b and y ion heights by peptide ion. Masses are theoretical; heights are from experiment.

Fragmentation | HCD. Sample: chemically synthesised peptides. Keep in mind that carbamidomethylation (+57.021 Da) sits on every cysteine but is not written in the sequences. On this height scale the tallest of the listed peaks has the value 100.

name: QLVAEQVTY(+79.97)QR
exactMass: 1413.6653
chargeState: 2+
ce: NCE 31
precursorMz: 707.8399
x: [175.119,242.150,303.178,341.218,412.255,437.695,502.216,537.734,541.298,546.207,587.269,647.255,669.357,746.323,874.382,1003.424,1074.462,1173.530,1286.614]
h: [20,42,9,32,4,2,2,1,4,22,2,70,2,52,16,26,100,64,3]
ion: ["y1","b2","y2","b3","b4","y6²⁺","y7²⁺","y8²⁺","b5","y3","y9²⁺","y4","b6","y5","y6","y7","y8","y9","y10"]

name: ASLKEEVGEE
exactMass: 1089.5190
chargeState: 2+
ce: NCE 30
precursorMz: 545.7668
x: [148.060,159.076,277.103,334.124,379.208,400.255,407.719,433.193,472.240,529.298,562.235,658.341,691.278,757.409,814.430,819.373,932.457,943.473,1019.489]
h: [100,18,8,12,1,3,3,6,2,6,2,20,2,35,28,12,11,23,3]
ion: ["y1","b2","y2","y3","b7²⁺","b4","b8²⁺","y4","b9²⁺","b5","y5","b6","y6","b7","b8","y7","y8","b9","y9"]

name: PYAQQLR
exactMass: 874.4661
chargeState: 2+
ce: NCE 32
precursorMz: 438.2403
x: [175.119,261.123,288.203,332.160,416.262,544.320,615.357,778.421]
h: [11,15,3,4,6,18,100,95]
ion: ["y1","b2","y2","b3","y3","y4","y5","y6"]

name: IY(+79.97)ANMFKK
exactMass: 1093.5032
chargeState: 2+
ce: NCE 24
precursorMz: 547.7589
x: [147.113,275.208,357.121,422.276,428.158,491.217,542.201,553.317,667.360,673.242,738.397,820.310,948.405,981.426]
h: [38,20,84,21,15,60,20,14,20,26,100,20,9,53]
ion: ["y1","y2","b2","y3","b3","y7²⁺","b4","y4","y5","b5","y6","b6","b7","y7"]

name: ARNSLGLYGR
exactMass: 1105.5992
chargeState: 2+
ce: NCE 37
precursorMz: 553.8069
x: [175.119,228.146,232.140,342.188,395.204,429.220,508.288,518.288,542.305,565.309,599.326,678.393,712.410,765.425,875.473,879.468,932.495]
h: [52,22,19,7,22,7,15,7,7,93,44,44,74,52,22,100,22]
ion: ["y1","b2","y2","b3","y3","b4","y4","y9²⁺","b5","y5","b6","y6","b7","y7","b8","y8","b9"]

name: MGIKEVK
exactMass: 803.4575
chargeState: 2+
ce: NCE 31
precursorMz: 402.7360
x: [147.113,189.069,246.181,252.163,302.153,308.705,337.216,375.224,430.248,503.319,559.291,616.403,658.359,673.424]
h: [48,24,48,2,7,7,31,21,6,46,27,16,13,100]
ion: ["y1","b2","y2","y4²⁺","b3","y5²⁺","y6²⁺","y3","b4","y4","b5","y5","b6","y6"]

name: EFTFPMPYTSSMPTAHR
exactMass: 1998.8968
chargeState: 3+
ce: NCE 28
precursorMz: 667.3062
x: [175.119,277.118,291.161,312.178,378.166,383.215,484.263,494.237,575.769,581.315,624.296,689.816,712.356,738.342,799.388,811.876,862.400,886.420,987.468,1150.531,1247.584]
h: [8,13,8,2,9,1,2,3,2,43,100,13,7,61,10,15,5,17,17,5,30]
ion: ["y1","b2","y5²⁺","y2","b3","y3","y4","y9²⁺","y10²⁺","y5","y11²⁺","y12²⁺","y6","y13²⁺","y7","y14²⁺","y15²⁺","y8","y9","y10","y11"]